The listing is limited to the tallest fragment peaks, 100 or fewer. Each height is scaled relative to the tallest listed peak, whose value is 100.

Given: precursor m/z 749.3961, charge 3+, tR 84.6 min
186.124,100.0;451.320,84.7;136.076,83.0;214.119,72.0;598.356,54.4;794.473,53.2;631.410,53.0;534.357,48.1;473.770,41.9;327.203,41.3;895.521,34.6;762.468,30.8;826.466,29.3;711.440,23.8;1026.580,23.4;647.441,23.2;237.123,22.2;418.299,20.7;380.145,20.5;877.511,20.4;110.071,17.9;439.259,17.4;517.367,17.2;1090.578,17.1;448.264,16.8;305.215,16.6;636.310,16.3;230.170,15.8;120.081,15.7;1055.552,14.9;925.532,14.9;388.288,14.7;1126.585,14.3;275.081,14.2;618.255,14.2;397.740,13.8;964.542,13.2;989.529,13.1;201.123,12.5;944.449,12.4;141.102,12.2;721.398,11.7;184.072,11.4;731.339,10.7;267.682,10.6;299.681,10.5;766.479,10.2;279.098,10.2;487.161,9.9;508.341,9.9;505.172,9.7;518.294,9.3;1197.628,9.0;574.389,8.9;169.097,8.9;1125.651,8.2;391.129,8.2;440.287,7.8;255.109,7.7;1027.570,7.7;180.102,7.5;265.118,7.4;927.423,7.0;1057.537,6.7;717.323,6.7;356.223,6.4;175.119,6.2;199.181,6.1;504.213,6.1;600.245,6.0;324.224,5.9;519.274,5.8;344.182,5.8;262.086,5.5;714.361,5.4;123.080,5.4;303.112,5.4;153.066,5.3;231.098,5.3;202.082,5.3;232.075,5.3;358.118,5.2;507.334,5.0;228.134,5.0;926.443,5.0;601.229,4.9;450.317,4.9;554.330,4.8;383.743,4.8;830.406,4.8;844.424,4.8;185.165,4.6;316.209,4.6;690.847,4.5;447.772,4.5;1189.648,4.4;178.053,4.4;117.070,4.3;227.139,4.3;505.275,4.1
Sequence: NVIINC[Carbamidomethyl]TELVTYDLM[Oxidation]K[TMTpro], almost certain
Modifications: carbamidomethylation on C6, oxidation on M15 and a TMTpro tag on K16
Molecular formula: C92[13C]7H165N21[15N]2O31S2
Theoretical neutral mass: 2245.1659 Da
Observed mass: 2245.166 Da
Stretches of unproven order: N1-V2, T7-E8
Peak identities: 136.076 = Imm-Y, 186.124 = a(2), 214.119 = b(2), 267.682 = y(2)-CH4SO 2+, 299.681 = y(2) 2+, 305.215 = cleaved tag, 324.224 = y(3)-CH4SO 2+, 327.203 = b(3), 344.182 = TEL internal, 356.223 = y(3) 2+, 380.145 = TYD internal, 391.129 = C[Carbamidomethyl]TE internal, 440.287 = b(4), 451.320 = y(1), 504.213 = C[Carbamidomethyl]TEL internal, 505.172 = NC[Carbamidomethyl]TE internal, 534.357 = y(2)-CH4SO, 554.330 = b(5), 598.356 = y(2), 647.441 = y(3)-CH4SO, 711.440 = y(3), 714.361 = b(6), 762.468 = y(4)-CH4SO, 826.466 = y(4), 925.532 = y(5)-CH4SO, 926.443 = b(8)-H2O, 927.423 = b(8)-NH3, 944.449 = b(8), 989.529 = y(5), 1026.580 = y(6)-CH4SO, 1057.537 = b(9), 1090.578 = y(6), 1125.651 = y(7)-CH4SO, 1189.648 = y(7)

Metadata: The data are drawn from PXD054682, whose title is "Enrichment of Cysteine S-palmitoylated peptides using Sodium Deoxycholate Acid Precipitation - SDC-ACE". Organisms in this study: Acyrthosiphon pisum and Mus musculus. Sample details: material: tissue membrane protein fraction (pooled TMT mix of six tissues); tmt channels: kidney, heart, brain, liver, brown adipose tissue, white adipose tissue (2 replicates each), tissue mixture; extract: SDC-ACE enriched de-palmitoylated peptides; method: TMTpro labelling, high pH RP fractionation, Orbitrap Exploris 480, HCD; fraction: high pH fraction 05. Proteolysis was carried out with trypsin. Fragmentation type: HCD.